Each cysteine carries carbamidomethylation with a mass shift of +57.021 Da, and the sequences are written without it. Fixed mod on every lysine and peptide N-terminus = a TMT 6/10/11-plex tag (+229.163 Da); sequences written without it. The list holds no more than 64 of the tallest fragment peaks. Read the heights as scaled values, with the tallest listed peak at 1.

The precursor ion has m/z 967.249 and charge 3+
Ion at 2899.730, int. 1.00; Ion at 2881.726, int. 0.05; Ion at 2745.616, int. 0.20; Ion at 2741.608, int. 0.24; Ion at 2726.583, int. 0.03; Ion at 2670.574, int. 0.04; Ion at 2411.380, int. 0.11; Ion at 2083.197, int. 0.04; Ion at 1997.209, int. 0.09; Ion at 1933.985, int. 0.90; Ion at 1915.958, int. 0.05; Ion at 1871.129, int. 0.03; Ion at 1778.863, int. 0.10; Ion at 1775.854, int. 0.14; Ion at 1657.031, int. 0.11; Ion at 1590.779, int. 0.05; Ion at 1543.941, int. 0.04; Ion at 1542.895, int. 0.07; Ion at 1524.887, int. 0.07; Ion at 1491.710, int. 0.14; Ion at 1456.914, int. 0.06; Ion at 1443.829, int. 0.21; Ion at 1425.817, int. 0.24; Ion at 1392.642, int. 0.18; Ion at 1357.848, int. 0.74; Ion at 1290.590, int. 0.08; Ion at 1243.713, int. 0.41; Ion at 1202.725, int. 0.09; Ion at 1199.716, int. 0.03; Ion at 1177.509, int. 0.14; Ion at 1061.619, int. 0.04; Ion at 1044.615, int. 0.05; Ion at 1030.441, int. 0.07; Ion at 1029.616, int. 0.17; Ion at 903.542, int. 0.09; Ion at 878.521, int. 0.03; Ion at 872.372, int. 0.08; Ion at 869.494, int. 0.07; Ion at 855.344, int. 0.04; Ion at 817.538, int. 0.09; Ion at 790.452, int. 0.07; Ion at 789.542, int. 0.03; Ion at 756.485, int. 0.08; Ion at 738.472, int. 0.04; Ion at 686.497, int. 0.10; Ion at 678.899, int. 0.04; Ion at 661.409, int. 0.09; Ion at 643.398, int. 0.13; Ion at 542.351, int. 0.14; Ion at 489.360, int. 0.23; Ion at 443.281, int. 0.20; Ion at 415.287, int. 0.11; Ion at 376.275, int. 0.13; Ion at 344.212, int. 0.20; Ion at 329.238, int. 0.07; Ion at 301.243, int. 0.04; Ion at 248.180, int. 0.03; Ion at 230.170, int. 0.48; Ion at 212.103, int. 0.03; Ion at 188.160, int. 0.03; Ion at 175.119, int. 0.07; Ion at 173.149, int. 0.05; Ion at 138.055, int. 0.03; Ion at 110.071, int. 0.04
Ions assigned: intact tag = 230.170, a1+ = 301.243, b1+ = 329.238, y1+ = 376.275, y2+ = 489.360, y4-H2O+ = 643.398, y4+ = 661.409, b8++ = 678.899, b2+ = 686.497, a3+ = 789.542, y5+ = 790.452, b3+ = 817.538, int PKIEGD = 869.494, y6+ = 903.542, b5+ = 1029.616, b7+ = 1243.713, y8+ = 1357.848, b9-H2O+ = 1425.817, b9+ = 1443.829, y9+ = 1456.914, b10-H2O+ = 1524.887, b10+ = 1542.895, y10+ = 1543.941, y11+ = 1657.031, y13+ = 1871.129, b12+ = 1997.209, y15+ = 2083.197, b16+ = 2411.380, precursor+ = 2899.730
Peptide candidates:
* VKMPDVDISVPKIEGDLK, probability 99%
Mods: only the fixed ones | Formula: C120[13C]16H231N25[15N]4O36S | Monoisotopic mass: 2898.7275 Da | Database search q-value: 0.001 | Source protein: Neuroblast differentiation-associated protein AHNAK (AHNAK, Q09666) | Species: Homo sapiens | Neutral mass: 2898.725 Da

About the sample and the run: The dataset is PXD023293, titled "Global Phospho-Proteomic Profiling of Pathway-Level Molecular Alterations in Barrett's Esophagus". The material is from Homo sapiens. The sample was digested using trypsin. The measurements were made on Q Exactive HF-X. These are deconvoluted peaks, so an ion of higher charge, the precursor included, can appear at its 1+ m/z.